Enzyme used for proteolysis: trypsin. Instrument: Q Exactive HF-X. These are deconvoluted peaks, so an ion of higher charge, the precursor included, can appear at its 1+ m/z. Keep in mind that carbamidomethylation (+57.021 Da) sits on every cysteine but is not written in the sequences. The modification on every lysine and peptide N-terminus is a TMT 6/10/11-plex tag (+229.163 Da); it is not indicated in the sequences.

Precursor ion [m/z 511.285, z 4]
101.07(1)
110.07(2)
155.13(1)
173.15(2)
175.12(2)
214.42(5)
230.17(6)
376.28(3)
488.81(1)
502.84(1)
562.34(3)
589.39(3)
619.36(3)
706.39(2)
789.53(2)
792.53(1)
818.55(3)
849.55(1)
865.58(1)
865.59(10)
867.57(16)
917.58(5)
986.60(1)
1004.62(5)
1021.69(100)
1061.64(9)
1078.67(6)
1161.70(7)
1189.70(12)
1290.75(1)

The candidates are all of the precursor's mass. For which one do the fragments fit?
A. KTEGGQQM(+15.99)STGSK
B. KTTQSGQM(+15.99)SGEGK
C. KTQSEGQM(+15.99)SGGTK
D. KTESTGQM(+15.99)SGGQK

KTTQSGQM(+15.99)SGEGK, labeled B. Matching the b and y ions to the spectrum gives 1 for A, 9 for B, 1 for C and 1 for D.

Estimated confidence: confident
Matched peaks: Imm-Q (101.07); whole tag (230.17); y1 (376.28); y3 (562.34); y4 (619.36); y5 (706.39); b3 (789.53); b4 (917.58); b5-H2O (986.60); b5 (1004.62); b6 (1061.64); a7 (1161.70); b7 (1189.70)